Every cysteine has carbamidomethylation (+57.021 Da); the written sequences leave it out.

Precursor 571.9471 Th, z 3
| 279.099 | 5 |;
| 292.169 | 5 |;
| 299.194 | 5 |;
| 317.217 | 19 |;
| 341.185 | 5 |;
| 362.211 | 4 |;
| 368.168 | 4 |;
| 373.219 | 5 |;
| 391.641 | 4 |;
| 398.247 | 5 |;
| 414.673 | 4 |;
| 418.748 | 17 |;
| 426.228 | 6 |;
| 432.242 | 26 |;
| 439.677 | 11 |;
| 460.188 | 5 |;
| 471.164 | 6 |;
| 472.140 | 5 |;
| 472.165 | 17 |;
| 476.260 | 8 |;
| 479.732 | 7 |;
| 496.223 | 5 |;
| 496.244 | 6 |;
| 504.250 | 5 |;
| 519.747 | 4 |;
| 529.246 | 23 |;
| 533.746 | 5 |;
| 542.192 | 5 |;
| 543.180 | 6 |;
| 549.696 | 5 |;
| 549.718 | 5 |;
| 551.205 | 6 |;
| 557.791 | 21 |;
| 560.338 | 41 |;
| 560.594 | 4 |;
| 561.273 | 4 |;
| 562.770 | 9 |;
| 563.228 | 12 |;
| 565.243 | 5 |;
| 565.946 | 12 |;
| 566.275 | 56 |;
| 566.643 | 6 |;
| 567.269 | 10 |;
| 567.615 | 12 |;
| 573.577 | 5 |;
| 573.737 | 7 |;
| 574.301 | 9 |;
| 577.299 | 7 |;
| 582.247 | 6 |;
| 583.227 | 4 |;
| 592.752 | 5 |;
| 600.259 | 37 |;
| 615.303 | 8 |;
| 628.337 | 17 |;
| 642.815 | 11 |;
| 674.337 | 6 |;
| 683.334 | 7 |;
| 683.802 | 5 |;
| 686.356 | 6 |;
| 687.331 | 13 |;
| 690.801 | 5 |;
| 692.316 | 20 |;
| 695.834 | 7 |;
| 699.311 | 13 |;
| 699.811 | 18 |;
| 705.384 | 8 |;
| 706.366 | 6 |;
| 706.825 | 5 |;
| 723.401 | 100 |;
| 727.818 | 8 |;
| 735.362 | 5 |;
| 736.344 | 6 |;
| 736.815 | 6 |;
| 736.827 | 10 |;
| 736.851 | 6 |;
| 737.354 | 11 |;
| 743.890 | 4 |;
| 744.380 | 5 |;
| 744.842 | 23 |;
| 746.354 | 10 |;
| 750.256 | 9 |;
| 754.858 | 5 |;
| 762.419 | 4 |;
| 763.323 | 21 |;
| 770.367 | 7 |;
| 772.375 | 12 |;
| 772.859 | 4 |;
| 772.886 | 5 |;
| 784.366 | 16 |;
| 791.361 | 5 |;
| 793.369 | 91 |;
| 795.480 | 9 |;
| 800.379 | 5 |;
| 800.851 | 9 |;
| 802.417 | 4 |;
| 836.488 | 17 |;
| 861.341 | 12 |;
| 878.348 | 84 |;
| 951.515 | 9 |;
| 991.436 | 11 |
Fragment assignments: y6 (723.401); y14++ (793.369); b8 (878.348); prec-NH3+++ (566.275); y5 (560.338); b6 (600.259); y4 (432.242); y14+++ (529.246); y13++ (744.842); y9++ (557.791); b7 (763.323); y3 (317.217); b12++ isotope (699.811); y7++ (418.748); y7 (836.488); PDGSD internal (472.165); b14++ (784.366); y12++ (687.331); b12++ (699.311); prec-H2O+++ (565.946); b8++ (439.677); b9 (991.436); y8 (951.515); y10++ (615.303); y8++ (476.260); y6-H2O (705.384); b13++ (727.818); b6-H2O (582.247); y6-NH3 (706.366); b12-NH3++ (690.801); b3 (341.185); b9++ (496.223); b6-NH3 (583.227)
Sequence: KPDGSDYDIYKDGLK
Confidence in the match: 99%
Precursor error: -3.6 ppm
Cleavages seen: 13 of 14
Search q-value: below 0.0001
Stretches of unproven order: G4-S5

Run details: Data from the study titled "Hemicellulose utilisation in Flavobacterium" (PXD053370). This one is from Flavobacterium sp. F52. Sample conditions: material: whole cells; medium: minimal A medium with glucose. Digest: trypsin. Which instrument? Orbitrap Fusion.